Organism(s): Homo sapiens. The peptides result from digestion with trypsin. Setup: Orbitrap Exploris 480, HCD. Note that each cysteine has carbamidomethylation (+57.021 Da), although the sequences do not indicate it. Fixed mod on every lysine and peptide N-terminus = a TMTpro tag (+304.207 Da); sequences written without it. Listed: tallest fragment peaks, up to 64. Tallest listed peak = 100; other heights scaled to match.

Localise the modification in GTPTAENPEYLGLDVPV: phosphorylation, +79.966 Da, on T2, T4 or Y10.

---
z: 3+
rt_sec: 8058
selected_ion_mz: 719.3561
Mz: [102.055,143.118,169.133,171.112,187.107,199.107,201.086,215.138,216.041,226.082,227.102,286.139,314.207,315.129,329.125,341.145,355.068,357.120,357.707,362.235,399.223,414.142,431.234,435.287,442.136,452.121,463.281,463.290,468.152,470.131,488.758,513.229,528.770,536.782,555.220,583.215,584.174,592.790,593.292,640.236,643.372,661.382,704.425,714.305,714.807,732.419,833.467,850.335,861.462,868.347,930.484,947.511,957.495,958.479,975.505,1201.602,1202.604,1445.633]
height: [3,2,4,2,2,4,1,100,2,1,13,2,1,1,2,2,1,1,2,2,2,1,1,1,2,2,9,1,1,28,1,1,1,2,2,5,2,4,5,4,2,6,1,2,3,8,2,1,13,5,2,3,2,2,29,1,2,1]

The residue carrying it is Y10: GTPTAENPEY[Phospho]LGLDVPV. With the modification on Y10 there is a fit to b5 at 732.419, b6 at 861.462 and b7 at 975.505; with it on T4 there is not. Agreement with b2 at 463.281, b6 at 861.462 and b7 at 975.505 is found for Y10 but not for T2.

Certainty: almost certain
Assignments: 102.055 = immonium E | 143.118 = int LG-CO | 171.112 = int LG | 199.107 = int TP | 201.086 = int AE | 215.138 = y2 | 216.041 = immonium Y(ph) | 227.102 = int PE | 286.139 = int GLD | 314.207 = y3 | 315.129 = int AEN | 329.125 = int Y[Phospho]L-CO | 341.145 = int ENP | 357.120 = int Y[Phospho]L | 362.235 = b1 | 399.223 = int LGLD | 414.142 = int Y[Phospho]LG | 435.287 = a2 | 452.121 = int PEY[Phospho]-H2O | 463.281 = b2 | 470.131 = int PEY[Phospho] | 513.229 = int PTAEN | 583.215 = int PEY[Phospho]L | 584.174 = int NPEY[Phospho] | 640.236 = int PEY[Phospho]LG | 643.372 = b4-H2O | 661.382 = b4 | 704.425 = a5 | 732.419 = b5 | 833.467 = a6 | 861.462 = b6 | 947.511 = a7 | 957.495 = b7-H2O | 958.479 = b7-NH3 | 975.505 = b7 | 1201.602 = b9 | 1202.604 = b9+i